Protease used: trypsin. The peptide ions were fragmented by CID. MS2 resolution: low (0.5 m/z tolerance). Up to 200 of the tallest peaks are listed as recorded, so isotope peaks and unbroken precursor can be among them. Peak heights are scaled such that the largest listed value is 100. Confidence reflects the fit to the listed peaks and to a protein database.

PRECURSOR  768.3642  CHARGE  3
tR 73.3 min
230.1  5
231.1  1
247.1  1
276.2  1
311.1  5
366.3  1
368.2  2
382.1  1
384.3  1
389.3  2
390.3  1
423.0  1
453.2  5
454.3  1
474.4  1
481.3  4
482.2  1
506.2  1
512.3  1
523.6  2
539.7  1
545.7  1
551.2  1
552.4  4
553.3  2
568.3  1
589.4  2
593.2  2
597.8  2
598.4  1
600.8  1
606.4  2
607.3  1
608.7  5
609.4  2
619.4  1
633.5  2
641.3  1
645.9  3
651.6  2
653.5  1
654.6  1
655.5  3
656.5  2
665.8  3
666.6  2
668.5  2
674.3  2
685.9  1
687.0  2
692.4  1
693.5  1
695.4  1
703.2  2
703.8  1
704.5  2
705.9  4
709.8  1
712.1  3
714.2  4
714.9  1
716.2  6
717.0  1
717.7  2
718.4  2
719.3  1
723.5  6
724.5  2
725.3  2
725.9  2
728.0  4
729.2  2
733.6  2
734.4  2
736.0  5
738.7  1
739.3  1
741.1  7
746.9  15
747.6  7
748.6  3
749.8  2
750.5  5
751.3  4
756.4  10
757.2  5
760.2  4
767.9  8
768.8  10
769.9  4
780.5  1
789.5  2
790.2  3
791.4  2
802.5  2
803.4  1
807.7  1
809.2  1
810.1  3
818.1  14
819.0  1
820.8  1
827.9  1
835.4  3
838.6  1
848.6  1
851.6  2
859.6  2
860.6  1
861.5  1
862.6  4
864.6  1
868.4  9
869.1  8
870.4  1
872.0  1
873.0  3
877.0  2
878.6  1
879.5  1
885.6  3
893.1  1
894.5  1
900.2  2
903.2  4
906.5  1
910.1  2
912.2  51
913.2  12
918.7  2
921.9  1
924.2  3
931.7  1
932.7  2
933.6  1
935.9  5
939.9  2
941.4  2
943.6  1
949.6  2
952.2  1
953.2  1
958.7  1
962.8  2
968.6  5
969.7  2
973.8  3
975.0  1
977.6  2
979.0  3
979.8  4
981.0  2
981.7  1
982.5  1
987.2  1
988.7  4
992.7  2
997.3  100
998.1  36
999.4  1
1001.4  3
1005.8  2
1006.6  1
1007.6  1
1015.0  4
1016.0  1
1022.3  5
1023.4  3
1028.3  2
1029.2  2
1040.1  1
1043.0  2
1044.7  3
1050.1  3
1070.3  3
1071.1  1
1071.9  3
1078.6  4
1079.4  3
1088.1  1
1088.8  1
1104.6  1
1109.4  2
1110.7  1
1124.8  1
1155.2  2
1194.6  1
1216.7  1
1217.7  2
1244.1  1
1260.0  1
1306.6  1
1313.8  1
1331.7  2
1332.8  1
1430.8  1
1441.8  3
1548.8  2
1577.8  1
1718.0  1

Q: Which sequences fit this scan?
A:
* YM(ox)GISTGFVDGDLEHLYIKE, 0.99

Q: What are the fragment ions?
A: y4 552.4, y8 1044.7, y11 1331.7, y13 2+ 789.5, y14 2+ 818.1, y15 2+ 868.4, y16 2+ 912.2, y17 2+ 968.6, y18 2+ 997.3, b2 311.1, b4 481.3, b13 2+ 687.0, b19 2+ 1078.6, b4 iso1 482.2, y4 iso1 553.3, y11 iso1 1332.8

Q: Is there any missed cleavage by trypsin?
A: The sequence shows 1: after K19.

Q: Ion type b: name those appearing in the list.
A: b2, b4, b13 and b19.

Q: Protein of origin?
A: Uncharacterized protein (SAMN02745229_01630, A0A1M5YNE7, Butyrivibrio fibrisolvens), residues 100 to 119.